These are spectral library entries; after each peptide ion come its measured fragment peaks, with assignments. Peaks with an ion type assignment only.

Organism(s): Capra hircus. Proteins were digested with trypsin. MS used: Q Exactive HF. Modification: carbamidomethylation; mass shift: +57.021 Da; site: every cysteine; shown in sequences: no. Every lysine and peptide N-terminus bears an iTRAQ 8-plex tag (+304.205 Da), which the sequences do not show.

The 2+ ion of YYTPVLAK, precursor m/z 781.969
136.076   0.16 Y immonium
169.134   0.18 int(PV-CO)
197.129   0.22 int(PV)
305.211   0.32 whole tag
440.276   0.49 a1
451.318   0.55 y1
468.273   1.00 b1
522.353   0.28 y2
603.341   0.23 a2
631.337   0.57 b2
635.438   0.31 y3
714.371   0.29 b3-H2O
732.382   0.43 b3
831.563   0.35 y5
928.504   0.20 b5
1041.587   0.12 b6
Probability correct: 99%

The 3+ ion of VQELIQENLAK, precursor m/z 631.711
101.071   0.22 Q immonium
102.055   0.18 E immonium
200.140   0.06 int(NL-CO)
226.083   0.06 int(EN-H2O)
228.134   0.04 int(NL)
230.114   0.04 int(QE-CO)
240.099   0.07 int(QE-H2O)
242.150   0.08 int(IQ)
244.094   0.06 int(EN)
258.108   0.17 int(QE)
305.210   0.17 whole tag
357.177   0.04 int(ENL)
371.193   0.05 int(QEL)
376.283   0.05 a1
404.277   0.58 b1
451.315   0.46 y1
522.352   0.51 y2
532.336   0.33 b2
633.385   0.13 a3
635.436   0.09 y3
661.379   1.00 b3
732.446   0.04 y4-NH3
746.468   0.10 a4
749.480   0.08 y4
774.464   0.74 b4
859.547   0.04 a5
887.548   0.25 b5
989.560   0.03 y6-NH3
1015.602   0.07 b6
Probability correct: 99%

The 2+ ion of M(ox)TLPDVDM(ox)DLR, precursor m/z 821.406
158.092   0.05 y1-NH3
175.119   0.23 y1
271.176   0.05 y2-NH3
288.203   1.00 y2
403.230   0.04 y3
427.183   0.07 int(PDVD)
452.244   0.13 b1
486.266   0.24 y4-CH4SO
489.294   0.11 b2-CH4SO
535.278   0.03 b2-H2O
550.263   0.05 y4
553.294   0.08 b2
601.293   0.03 y5-CH4SO
602.379   0.12 b3-CH4SO
638.380   0.05 a3
666.376   0.08 b3
700.362   0.26 y6-CH4SO
764.360   0.05 y6
789.410   0.08 prec-CH4SO++
878.450   0.03 b5
912.443   0.30 y8-CH4SO
976.453   0.05 y8
1025.526   0.12 y9-CH4SO
1028.553   0.04 b7-CH4SO
1089.521   0.04 y9
1092.561   0.03 b7
1126.576   0.16 y10-CH4SO
Probability correct: 99%

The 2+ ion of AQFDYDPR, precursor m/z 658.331
101.071   0.02 Q immonium
112.087   0.03 R-NH3 immonium
136.076   0.02 Y immonium
158.092   0.04 y1-NH3
175.119   0.34 y1
254.161   0.03 y2-H2O
255.146   0.11 y2-NH3
272.172   1.00 y2
305.209   0.02 whole tag
348.252   0.01 a1
376.246   0.13 b1
476.311   0.02 a2
504.306   0.07 b2
651.374   0.02 b3
766.399   0.06 b4
1044.491   0.03 b6
Probability correct: 99%